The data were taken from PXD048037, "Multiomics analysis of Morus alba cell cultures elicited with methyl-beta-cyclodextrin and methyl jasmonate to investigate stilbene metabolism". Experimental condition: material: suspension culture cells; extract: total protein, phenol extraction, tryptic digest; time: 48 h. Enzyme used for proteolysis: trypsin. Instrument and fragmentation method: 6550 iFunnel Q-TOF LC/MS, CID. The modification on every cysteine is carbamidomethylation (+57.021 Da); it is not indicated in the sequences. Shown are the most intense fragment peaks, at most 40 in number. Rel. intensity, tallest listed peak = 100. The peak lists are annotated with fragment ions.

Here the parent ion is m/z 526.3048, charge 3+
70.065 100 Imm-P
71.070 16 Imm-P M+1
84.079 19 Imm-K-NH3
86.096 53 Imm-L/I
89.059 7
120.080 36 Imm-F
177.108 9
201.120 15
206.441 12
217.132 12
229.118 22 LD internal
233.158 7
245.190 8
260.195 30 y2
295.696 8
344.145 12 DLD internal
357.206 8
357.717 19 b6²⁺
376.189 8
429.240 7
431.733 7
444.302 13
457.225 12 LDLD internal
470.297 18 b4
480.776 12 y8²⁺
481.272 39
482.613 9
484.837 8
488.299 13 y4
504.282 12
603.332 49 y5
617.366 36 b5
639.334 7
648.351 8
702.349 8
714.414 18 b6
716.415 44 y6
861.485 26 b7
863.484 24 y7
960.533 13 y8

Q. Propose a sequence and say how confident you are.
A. DKLIFPFLDLDIK - 98%

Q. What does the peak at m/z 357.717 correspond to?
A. At m/z 357.717 the ion is b6²⁺, which denotes the first 6 residues (DKLIFP), charge 2+.

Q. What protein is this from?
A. Isocitrate dehydrogenase [NADP] (L484_007809, W9REQ0, Morus notabilis), residues 30 to 42.

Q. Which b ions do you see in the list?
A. b4, b5, b6 and b7.